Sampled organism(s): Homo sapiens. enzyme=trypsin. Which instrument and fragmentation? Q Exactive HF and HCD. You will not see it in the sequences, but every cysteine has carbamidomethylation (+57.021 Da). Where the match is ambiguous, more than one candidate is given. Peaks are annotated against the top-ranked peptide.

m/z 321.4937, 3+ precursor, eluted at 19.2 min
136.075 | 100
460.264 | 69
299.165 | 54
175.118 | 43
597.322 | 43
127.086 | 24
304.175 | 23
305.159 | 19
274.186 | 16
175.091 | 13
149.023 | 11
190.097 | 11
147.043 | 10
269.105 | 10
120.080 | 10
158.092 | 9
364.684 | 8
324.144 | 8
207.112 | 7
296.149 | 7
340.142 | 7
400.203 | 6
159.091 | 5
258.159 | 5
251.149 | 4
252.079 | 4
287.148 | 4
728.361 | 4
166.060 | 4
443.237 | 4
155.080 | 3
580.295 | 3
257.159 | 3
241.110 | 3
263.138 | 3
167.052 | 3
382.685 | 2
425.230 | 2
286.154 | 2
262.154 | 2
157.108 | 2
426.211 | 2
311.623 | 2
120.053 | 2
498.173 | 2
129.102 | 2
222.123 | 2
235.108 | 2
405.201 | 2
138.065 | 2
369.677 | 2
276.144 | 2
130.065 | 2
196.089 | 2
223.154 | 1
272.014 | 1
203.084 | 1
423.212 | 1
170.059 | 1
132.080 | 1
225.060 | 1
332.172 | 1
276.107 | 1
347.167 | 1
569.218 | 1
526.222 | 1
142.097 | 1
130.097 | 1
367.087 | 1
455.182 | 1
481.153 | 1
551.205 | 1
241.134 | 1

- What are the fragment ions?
    175.118 y(1)
  274.186 y(2)
  460.264 y(3)
  597.322 y(4)
  299.165 y(4)(2+)
  728.361 y(5)
  364.684 y(5)(2+)
  400.203 y(6)(2+)
  235.108 b(2)
  157.108 y(1)-18
  158.092 y(1)-17
  257.159 y(2)-17
  443.237 y(3)-17
  222.123 y(3)-17(2+)
  580.295 y(4)-17
  207.112 a(2)
  175.091 internal AM-28
  203.084 internal AM
  241.110 internal MH-28
  258.159 internal WV-28
  269.105 internal MH
  286.154 internal WV
  296.149 internal HW-28
  324.144 internal HW
  340.142 internal AMH
  423.212 internal HWV
  455.182 internal MHW
  526.222 internal AMHW
  136.075 immonium Y
  159.091 immonium W

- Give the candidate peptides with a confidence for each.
  YAMHWVR (99%)

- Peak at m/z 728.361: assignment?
  The peak at m/z 728.361 belongs to y(5), i.e. the last 5 residues (MHWVR), charge 1+.

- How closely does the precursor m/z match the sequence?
  That is an error of 0.0 ppm, since the calculated m/z is 321.4937.

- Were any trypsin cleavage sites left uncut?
  No missed cleavages.

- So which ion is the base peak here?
  The ion at m/z 136.075 is immonium Y, corresponding to the immonium ion of tyrosine.